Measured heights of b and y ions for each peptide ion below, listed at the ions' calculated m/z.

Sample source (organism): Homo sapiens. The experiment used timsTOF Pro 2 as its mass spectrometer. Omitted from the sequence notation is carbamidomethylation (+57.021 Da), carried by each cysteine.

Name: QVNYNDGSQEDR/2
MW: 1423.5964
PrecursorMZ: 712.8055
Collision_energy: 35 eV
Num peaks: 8
342.177 55 b3
419.188 22 y3
547.247 70 y4
634.279 100 y5
691.301 96 y6
806.328 54 y7
920.370 54 y8
1197.477 11 y10

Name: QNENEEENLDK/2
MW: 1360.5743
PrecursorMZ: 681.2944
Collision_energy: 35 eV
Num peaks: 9
262.140 28 y2
372.151 52 b3
375.224 53 y3
489.267 40 y4
618.309 37 y5
747.352 41 y6
876.395 100 y7
990.437 27 y8
1119.480 8 y9

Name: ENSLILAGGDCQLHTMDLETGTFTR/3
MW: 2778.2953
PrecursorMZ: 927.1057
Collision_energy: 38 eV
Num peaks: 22
244.093 100 b2
331.125 53 b3
444.209 45 b4
557.293 80 b5
581.304 54 y5
670.377 50 b6
682.352 40 y6
741.414 44 b7
798.436 47 b8
905.417 15 y15^2
924.479 21 y8
970.484 8 b10
991.441 84 y17^2
1019.951 86 y18^2
1039.505 43 y9
1055.470 60 y19^2
1112.012 56 y20^2
1168.554 67 y21^2
1170.546 7 y10
1252.575 19 b23^2
1268.612 14 y23^2
1408.653 36 y12

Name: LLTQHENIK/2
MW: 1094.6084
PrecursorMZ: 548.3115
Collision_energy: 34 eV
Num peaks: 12
227.175 29 b2
328.223 20 b3
374.240 33 y3
503.282 17 y4
593.341 19 b5
640.341 50 y5
722.383 16 b6
768.400 33 y6
836.426 4 b7
869.448 100 y7
949.510 11 b8
982.532 18 y8

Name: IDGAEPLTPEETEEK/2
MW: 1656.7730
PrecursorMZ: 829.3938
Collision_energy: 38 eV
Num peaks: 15
286.140 93 b3
357.177 59 b4
486.219 74 b5
506.246 61 y4
583.272 43 b6
635.288 18 y5
696.356 48 b7
797.404 17 b8
861.384 71 y7
962.431 34 y8
1075.515 17 y9
1172.568 100 y10
1301.611 28 y11
1429.669 26 y13
1544.696 28 y14

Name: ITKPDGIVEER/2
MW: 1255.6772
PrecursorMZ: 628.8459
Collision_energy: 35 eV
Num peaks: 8
304.162 13 y2
532.273 30 y4
612.335 24 b6
645.357 34 y5
702.378 48 y6
817.405 25 y7
914.458 100 y8
1042.553 33 y9

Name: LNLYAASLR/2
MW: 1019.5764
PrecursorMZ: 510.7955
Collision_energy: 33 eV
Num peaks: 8
228.134 54 b2
288.203 72 y2
375.235 73 y3
446.272 42 y4
517.309 56 y5
680.373 100 y6
793.457 37 y7
907.500 56 y8

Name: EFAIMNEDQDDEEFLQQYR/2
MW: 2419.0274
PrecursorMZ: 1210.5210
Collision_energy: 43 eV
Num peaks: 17
277.118 63 b2
338.182 89 y2
348.155 72 b3
461.239 76 b4
466.241 53 y3
592.280 53 b5
594.299 76 y4
706.323 62 b6
707.383 100 y5
835.365 68 b7
854.452 73 y6
950.392 43 b8
983.495 38 y7
1112.537 31 y8
1308.505 37 b11
1437.547 9 b12
1566.590 25 b13

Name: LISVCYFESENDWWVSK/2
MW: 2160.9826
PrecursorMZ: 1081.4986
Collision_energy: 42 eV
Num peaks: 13
234.145 61 y2
333.213 39 y3
519.293 100 y4
573.307 12 b5
705.372 45 y5
736.370 36 b6
934.442 31 y7
1012.481 12 b8
1150.516 5 y9
1228.555 37 b10
1279.559 23 y10
1426.627 11 y11
1589.691 32 y12

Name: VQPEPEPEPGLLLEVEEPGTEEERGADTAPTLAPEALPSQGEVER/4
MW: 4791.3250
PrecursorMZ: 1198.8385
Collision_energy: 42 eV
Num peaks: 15
228.134 84 b2
451.222 76 y8^2
454.230 100 b4
589.294 47 y5
656.331 70 y12^2
804.385 80 y7
901.437 67 y8
906.420 24 b8
1014.521 65 y9
1173.579 54 b11
1197.598 37 y23^2
1311.654 26 y12
1399.747 10 b13
1454.202 75 y28^2
1550.236 54 b29^2

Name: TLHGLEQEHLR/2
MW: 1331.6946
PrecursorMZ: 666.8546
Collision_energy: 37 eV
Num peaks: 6
352.198 85 b3
522.303 61 b5
811.406 47 y6
924.490 100 y7
981.511 31 y8
1118.570 44 y9

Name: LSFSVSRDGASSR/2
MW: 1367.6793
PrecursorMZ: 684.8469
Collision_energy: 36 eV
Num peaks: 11
201.123 35 b2
262.151 44 y2
348.192 50 b3
435.224 66 b4
477.242 33 y5
748.370 100 y7
934.470 42 y9
1020.511 58 b10
1021.502 27 y10
1168.571 22 y11
1255.603 52 y12

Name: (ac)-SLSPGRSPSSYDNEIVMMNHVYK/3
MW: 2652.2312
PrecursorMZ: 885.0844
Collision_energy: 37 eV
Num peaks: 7
456.233 24 b9^2
581.280 51 b11^2
828.381 92 y13^2
871.897 100 y14^2
1085.506 37 y18^2
1114.017 69 y19^2
1263.622 51 y10

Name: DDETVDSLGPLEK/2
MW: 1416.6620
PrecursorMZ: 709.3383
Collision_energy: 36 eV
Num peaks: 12
276.155 46 y2
360.104 98 b3
389.239 48 y3
461.151 47 b4
486.292 43 y4
543.314 100 y5
656.398 86 y6
675.247 30 b6
743.430 61 y7
858.457 59 y8
957.525 39 y9
1058.573 27 y10